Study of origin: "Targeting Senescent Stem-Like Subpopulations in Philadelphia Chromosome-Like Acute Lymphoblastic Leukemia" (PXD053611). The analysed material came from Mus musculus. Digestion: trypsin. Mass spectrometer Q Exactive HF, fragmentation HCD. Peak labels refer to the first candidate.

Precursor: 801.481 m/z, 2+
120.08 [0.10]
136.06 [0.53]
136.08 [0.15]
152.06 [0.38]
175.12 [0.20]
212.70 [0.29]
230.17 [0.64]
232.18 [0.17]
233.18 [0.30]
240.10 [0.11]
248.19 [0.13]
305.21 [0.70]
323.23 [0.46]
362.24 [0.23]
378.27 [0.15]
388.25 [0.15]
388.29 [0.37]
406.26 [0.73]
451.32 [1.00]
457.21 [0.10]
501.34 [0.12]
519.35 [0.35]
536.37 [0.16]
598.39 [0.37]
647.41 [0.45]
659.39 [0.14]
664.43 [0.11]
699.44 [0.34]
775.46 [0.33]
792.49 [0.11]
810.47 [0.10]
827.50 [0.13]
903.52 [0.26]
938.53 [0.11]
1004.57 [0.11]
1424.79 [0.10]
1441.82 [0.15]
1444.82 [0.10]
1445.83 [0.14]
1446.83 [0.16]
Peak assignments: 451.32 y1, 598.39 y2, 699.44 y3, 827.50 y4, 406.26 b1, 519.35 b2, 647.41 b3, 775.46 b4, 903.52 b5, 1004.57 b6, 810.47 y4-NH3, 938.53 y5-NH3, 501.34 b2-H2O, 378.27 a1, 120.08 immonium F, 305.21 whole tag
First choice: (tmtpro)-TLQQQTFK(tmtpro), almost certain
Theoretical neutral mass: 1600.9434 Da; Share of listed intensity explained: 50%; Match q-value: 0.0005